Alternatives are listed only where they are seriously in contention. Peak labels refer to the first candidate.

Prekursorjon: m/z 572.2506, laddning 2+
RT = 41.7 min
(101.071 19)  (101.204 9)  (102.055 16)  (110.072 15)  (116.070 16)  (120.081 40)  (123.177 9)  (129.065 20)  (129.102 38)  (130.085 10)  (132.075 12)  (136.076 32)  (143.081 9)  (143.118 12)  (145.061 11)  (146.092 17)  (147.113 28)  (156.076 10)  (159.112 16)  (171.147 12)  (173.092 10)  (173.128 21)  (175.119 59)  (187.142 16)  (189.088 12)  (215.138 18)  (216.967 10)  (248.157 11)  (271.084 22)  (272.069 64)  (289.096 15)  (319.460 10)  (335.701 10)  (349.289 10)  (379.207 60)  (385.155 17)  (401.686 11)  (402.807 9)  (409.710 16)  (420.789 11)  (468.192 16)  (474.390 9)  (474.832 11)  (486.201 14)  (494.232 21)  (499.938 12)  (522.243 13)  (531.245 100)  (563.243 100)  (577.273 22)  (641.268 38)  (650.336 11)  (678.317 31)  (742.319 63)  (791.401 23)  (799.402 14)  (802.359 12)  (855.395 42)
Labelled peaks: 175.119 (y1 +R), 379.207 (y3 +GF), 494.232 (y4 +D), 641.268 (y5 +M(+15.99)), 742.319 (y6 +T), 855.395 (y7 +L), 289.096 (b2 +QC(+57.02)), 577.273 (y5-CH4SO), 678.317 (y6-CH4SO), 791.401 (y7-CH4SO), 271.084 (b2-H2O), 272.069 (b2-NH3), 385.155 (b3-NH3), 486.201 (b4-NH3), 101.071 (a1), 563.243 (prec-H2O²⁺), 187.142 (LT-CO internal), 215.138 (LT internal), 120.081 (imm. F)
Candidate sequences:
1. QC(+57.02)LTM(+15.99)DGFR (confident)
PTMs: carbamidomethylation on C2 and oxidation on M5
Chemical formula: C46H74N14O16S2
Calculated mass: 1142.4849 Da
Matched intensity: 52%
Order not shown by the fragments: Q1-C2, G7-F8

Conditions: The sample originates from Marchantia polymorpha. Sample conditions: run type: fraction series; material: thallus with rhizoids; pooled conditions: Tak-1, Tak-2, Mpfer-1, Mpmri-1; extract: strong cation exchange fractionation; fraction: SCX fraction 6. The proteins underwent trypsin digestion. Precursors were fragmented using HCD; instrument: Q Exactive Plus.